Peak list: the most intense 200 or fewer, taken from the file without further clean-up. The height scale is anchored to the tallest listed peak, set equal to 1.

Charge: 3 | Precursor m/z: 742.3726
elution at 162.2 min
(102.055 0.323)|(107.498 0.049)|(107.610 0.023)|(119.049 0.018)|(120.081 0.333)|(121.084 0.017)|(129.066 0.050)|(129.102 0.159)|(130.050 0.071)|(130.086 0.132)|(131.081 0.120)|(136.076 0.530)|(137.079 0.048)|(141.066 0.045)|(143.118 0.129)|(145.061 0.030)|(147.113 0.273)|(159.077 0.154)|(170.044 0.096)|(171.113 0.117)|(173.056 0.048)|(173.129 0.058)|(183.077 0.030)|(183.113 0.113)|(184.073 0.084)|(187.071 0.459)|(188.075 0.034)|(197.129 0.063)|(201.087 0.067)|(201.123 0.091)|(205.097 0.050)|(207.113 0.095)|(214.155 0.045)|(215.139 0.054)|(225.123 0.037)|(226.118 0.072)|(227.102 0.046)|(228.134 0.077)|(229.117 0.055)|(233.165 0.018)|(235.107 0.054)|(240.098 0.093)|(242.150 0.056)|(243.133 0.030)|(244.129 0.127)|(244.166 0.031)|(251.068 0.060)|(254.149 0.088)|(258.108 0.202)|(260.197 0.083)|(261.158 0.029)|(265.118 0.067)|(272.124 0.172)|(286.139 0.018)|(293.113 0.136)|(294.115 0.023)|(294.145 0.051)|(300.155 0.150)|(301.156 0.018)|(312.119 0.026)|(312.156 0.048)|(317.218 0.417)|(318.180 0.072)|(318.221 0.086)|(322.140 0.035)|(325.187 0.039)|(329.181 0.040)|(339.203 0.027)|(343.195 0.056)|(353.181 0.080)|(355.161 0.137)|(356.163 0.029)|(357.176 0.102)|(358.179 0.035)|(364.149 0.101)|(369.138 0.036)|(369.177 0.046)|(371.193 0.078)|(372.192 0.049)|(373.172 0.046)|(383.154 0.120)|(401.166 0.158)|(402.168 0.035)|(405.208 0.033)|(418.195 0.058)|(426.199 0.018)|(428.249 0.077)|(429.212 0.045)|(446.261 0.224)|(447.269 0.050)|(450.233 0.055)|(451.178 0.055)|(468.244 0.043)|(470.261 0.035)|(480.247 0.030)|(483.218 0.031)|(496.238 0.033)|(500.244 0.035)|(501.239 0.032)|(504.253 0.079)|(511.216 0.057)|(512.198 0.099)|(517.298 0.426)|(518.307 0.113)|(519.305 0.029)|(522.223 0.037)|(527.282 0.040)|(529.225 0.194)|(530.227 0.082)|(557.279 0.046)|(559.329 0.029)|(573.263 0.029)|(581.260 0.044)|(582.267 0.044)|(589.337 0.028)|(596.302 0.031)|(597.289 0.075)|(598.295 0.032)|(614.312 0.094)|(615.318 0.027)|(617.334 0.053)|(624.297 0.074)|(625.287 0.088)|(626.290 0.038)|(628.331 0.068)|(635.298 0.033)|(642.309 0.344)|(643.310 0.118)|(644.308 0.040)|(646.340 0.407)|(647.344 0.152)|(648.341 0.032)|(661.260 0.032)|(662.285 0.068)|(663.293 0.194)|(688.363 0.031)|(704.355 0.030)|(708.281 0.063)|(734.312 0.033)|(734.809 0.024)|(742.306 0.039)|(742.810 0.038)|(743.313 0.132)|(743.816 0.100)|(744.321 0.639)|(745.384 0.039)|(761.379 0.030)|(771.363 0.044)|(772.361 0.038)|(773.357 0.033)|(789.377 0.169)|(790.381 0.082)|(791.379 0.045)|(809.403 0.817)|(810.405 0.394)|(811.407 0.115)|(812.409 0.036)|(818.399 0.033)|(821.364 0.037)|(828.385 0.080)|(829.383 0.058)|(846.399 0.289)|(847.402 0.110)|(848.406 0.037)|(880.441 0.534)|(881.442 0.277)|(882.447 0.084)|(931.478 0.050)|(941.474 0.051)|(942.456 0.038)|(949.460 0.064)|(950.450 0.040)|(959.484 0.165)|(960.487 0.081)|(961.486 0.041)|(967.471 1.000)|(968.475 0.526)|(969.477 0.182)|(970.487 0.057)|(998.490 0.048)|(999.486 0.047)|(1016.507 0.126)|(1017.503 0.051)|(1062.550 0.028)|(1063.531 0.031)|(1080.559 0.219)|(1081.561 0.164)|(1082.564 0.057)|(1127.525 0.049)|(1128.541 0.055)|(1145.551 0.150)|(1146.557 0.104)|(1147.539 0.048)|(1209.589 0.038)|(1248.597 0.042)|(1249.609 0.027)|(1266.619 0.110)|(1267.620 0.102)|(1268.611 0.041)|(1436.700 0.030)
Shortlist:
#1 N(deam)GVEQIFGLGELSAYEAEGLK [almost certain, 99%]
Elemental formula: C99H153N23O35; Precursor mass error: +2.7 ppm; Organism: Chlorella vulgaris; Residues whose order the peaks leave open: N1-G2
Peak identities: 102.06 is imm(E); 120.08 is imm(F); 121.08 is imm(F) 13C; 129.10 is y1-H2O; 130.09 is y1-NH3; 131.08 is SA-CO internal; 136.08 is imm(Y); 137.08 is imm(Y) 13C; 141.07 is SA-H2O internal; 143.12 is GL-CO internal; 145.06 is a2; 147.11 is y1; 159.08 is SA internal; 171.11 is GL internal; 173.06 is b2; 173.13 is LS-CO internal; 183.08 is EA-H2O internal; 183.11 is LS-H2O internal; 187.07 is GE internal; 188.08 is GE internal 13C; 201.09 is EA internal; 201.12 is LS internal; 205.10 is FG internal; 207.11 is AY-CO internal; 214.16 is QI-CO internal; 215.14 is EL-CO internal; 225.12 is EL-H2O internal; 228.13 is GLG internal; 229.12 is VE internal; 233.17 is IF-CO internal; 235.11 is AY internal; 240.10 is EQ-H2O internal; 242.15 is QI internal; 243.13 is EL internal; 244.13 is a3; 258.11 is EQ internal; 260.20 is y2; 261.16 is IF internal; 265.12 is YE-CO internal; 272.12 is b3; 286.14 is GVE internal; 293.11 is YE internal; 294.12 is YE internal 13C; 300.16 is LGE internal; 301.16 is LGE internal 13C; 317.22 is y3; 318.18 is IFG internal; 318.22 is y3 13C; 322.14 is SAY internal; 353.18 is EQI-H2O internal; 357.18 is VEQ internal; 358.18 is VEQ internal 13C; 364.15 is AYE internal; 371.19 is EQI internal; 373.17 is a4; 383.15 is b4-H2O; 401.17 is b4; 402.17 is b4 13C; 405.21 is y7²⁺; 428.25 is y4-H2O; 446.26 is y4; 447.27 is y4 13C; 451.18 is SAYE internal; 470.26 is VEQI internal; 511.22 is b5-H2O; 512.20 is b5-NH3; 517.30 is y5; 529.23 is b5; 530.23 is b5 13C; 596.30 is y11-H2O²⁺; 614.31 is a6; 615.32 is a6 13C; 624.30 is b6-H2O; 625.29 is b6-NH3; 626.29 is b6-NH3 13C; 628.33 is y6-H2O; 642.31 is b6; 643.31 is b6 13C; 644.31 is b6 13C2; 646.34 is y6; 647.34 is y6 13C; 648.34 is y6 13C2; 761.38 is a7; 771.36 is b7-H2O; 772.36 is b7-H2O 13C; 789.38 is b7; 790.38 is b7 13C; 791.38 is b7 13C2; 809.40 is y7; 810.41 is y7 13C; 811.41 is y7 13C2; 812.41 is y7 13C3; 818.40 is a8; 828.39 is b8-H2O; 829.38 is b8-H2O 13C; 846.40 is b8; 847.40 is b8 13C; 848.41 is b8 13C2; 880.44 is y8; 881.44 is y8 13C; 882.45 is y8 13C2; 941.47 is b9-H2O; 942.46 is b9-NH3; 949.46 is y9-H2O; 950.45 is y9-NH3; 959.48 is b9; 960.49 is b9 13C; 961.49 is b9 13C2; 967.47 is y9; 968.48 is y9 13C; 969.48 is y9 13C2; 970.49 is y9 13C3; 998.49 is b10-H2O; 999.49 is b10-H2O 13C; 1016.51 is b10; 1017.50 is b10 13C; 1062.55 is y10-H2O; 1063.53 is y10-NH3; 1080.56 is y10; 1081.56 is y10 13C; 1082.56 is y10 13C2; 1145.55 is b11; 1146.56 is b11 13C; 1209.59 is y11; 1266.62 is y12; 1267.62 is y12 13C

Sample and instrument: Sample source (organism): Chlorella vulgaris. The study compares protein extraction from the green alga Chlorella vulgaris by classical microwave treatment and by a self-developed spark discharge (plasma), and looks at protein modifications to judge which method is gentler. Proteins were recovered from the supernatant and the pellet, processed either directly after treatment or after 2 h incubation on ice. Recorded for this sample: material: whole cells; treatment: spark discharge; extract: pellet; time: directly processed. The protease used was trypsin. Acquired on Q Exactive with HCD.